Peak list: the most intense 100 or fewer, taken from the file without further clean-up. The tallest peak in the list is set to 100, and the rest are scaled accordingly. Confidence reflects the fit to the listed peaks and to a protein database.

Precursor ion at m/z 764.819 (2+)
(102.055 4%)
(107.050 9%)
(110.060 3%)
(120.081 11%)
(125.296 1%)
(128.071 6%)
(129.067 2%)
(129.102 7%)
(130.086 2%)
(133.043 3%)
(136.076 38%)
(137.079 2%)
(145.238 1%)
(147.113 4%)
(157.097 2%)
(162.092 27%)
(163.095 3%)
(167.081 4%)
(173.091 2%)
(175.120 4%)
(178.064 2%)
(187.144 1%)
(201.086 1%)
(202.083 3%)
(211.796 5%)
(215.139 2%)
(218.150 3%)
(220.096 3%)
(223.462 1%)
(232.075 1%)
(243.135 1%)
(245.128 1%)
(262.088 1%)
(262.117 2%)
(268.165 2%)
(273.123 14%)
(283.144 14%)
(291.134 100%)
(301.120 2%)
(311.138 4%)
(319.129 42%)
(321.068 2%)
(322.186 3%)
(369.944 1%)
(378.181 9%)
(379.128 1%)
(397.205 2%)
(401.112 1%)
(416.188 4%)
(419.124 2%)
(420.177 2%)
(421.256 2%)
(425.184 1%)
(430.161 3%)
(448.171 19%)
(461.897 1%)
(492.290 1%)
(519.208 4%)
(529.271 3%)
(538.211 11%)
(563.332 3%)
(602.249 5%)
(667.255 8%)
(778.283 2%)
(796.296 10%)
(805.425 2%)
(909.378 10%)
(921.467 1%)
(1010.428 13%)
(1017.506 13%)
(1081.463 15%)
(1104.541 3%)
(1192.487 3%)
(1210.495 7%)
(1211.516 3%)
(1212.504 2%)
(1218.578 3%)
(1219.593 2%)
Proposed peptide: [Delta:H(2)C(2)]-EYEATLEEC[Carbamidomethyl]C[Carbamidomethyl]AK (0.85)
Modifications: an acetaldehyde adduct on the N-terminus, carbamidomethylation on C9 and carbamidomethylation on C10 | Calculated monoisotopic mass: 1527.6221 Da | Explained intensity: 66% | Neutral mass: 1527.623 Da
Peak labels:
a2	291.134
b2	319.129
imm Y	136.076
b3	448.171
y9	1081.463
y8	1010.428
y4	538.211
y7	909.378
y6	796.296
y3	378.181
y5	667.255
y1-H2O	129.102
a1	128.071
b5-H2O	602.249
b4	519.208
imm E	102.055
y1	147.113
imm C(cam)	133.043
y10-H2O	1192.487
y2	218.150
b3-H2O	430.161
y1-NH3	130.086
b2-H2O	301.120
int(C[Carbamidomethyl]C[Carbamidomethyl])	321.068
imm Y isotope	137.079
int(AT)	173.091
a3	420.177
y6-H2O	778.283
int(TL)	215.139
int(EEC[Carbamidomethyl])	419.124
int(EEC[Carbamidomethyl]-H2O)	401.112
int(LE)	243.135
int(C[Carbamidomethyl]A)	232.075
int(TL-CO)	187.144
int(EA)	201.086

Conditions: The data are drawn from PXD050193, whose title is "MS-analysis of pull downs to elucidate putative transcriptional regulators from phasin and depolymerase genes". Sample organism: Cupriavidus necator H16. Sample conditions: strain: Re2058/pCB113 (derived from H16); material: promoter pull-down eluate from crude protein extract; medium: mineral salts medium with canola oil and urea; treatment: promoter DNA pull-down. Proteins were proteolysed with trypsin. Mass spectrometer: Q Exactive HF. The peak lists were processed by MaxQuant, which moves fragments of known charge to their 1+ m/z.